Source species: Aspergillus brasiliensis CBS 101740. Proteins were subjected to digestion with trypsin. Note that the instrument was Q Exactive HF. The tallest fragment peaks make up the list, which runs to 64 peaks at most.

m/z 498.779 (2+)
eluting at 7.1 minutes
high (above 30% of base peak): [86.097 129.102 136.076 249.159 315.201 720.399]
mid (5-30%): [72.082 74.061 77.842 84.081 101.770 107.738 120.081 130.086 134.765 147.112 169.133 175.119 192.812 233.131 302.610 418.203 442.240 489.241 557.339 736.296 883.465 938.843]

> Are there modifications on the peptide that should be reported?
No modifications to list.

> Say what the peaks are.
147.112 is y1 +K, 315.201 is y3 +PA, 557.339 is y5 +NK, 720.399 is y6 +Y, 883.465 is y7 +Y, 442.240 is y7++, 129.102 is y1-H2O, 130.086 is y1-NH3, 249.159 is a2, 84.081 is imm K-NH3, 86.097 is imm L/I, 136.076 is imm Y

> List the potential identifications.
IYYNKPAK
Estimated confidence: high, 99%

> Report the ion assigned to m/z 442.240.
m/z 442.240 = y7++; the last 7 residues (YYNKPAK), charge 2+.

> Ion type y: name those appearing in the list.
y1, y3, y5, y6 and y7.

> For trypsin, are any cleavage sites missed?
No site was missed.

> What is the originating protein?
Sulfite reductase [NADPH] subunit beta (ASPBRDRAFT_78793, A0A1L9U588), residues 884 to 891.